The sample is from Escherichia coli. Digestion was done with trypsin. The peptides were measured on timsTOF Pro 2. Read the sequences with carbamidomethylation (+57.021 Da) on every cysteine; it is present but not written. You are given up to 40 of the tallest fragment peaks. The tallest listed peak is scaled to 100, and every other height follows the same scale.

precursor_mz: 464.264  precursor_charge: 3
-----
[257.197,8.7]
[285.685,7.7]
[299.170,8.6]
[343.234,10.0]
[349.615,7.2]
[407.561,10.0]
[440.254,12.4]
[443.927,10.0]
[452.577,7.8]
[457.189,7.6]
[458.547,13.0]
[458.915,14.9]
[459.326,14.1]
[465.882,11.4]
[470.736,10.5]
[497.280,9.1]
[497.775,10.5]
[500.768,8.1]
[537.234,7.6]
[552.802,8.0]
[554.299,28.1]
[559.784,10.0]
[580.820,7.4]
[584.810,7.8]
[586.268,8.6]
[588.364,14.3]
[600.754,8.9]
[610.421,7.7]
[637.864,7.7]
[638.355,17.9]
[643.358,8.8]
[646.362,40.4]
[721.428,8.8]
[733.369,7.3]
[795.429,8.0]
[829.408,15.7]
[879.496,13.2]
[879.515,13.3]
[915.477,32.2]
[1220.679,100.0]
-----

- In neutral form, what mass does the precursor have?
  1389.770 Da, from (m/z − 1.00728) × 3.

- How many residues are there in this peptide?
  The peptide has 13 residues.

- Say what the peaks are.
  internal ALN	299.17
y3	343.23
y11³⁺	407.56
y8²⁺	440.25
y9²⁺	497.28
y10²⁺	554.30
y12²⁺	646.36
y6	721.43
y8	879.50
y11	1220.68

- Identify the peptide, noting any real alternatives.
  VALNNGTLQHPVK
Confidence in the match: 99%
Competing matches: none